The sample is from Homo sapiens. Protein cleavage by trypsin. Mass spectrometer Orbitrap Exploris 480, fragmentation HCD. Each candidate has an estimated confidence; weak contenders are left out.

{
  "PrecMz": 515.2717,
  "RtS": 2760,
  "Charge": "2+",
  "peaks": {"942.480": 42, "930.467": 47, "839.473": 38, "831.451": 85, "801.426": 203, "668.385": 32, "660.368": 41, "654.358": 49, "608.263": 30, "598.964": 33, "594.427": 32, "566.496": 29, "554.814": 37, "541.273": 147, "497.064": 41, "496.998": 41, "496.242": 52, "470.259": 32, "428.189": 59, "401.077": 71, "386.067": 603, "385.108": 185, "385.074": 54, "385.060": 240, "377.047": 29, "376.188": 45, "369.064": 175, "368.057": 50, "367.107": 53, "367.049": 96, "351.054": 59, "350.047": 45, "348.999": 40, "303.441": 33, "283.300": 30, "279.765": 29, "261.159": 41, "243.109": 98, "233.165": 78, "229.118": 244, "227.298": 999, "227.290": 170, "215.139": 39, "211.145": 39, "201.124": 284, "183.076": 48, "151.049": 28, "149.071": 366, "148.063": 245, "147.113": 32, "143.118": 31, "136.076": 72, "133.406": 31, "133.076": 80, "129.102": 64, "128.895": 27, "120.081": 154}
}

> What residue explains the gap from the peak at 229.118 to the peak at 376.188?
gap=147.070; residue=phenylalanine (F); residue mass=147.068

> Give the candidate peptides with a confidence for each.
{"VEFLLNAHS": "99%"}

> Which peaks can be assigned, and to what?
201.124	a2+
229.118	b2+
801.426	y7+
120.081	F immonium
541.273	y5+
243.109	y2+
428.189	y4+
654.358	y6+
930.467	y8+
376.188	b3+

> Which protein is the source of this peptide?
Collagen alpha-3(VI) chain (COL6A3, P12111), residues 1282 to 1290.

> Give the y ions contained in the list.
y2, y4, y5, y6, y7 and y8.

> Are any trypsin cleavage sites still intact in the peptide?
Zero.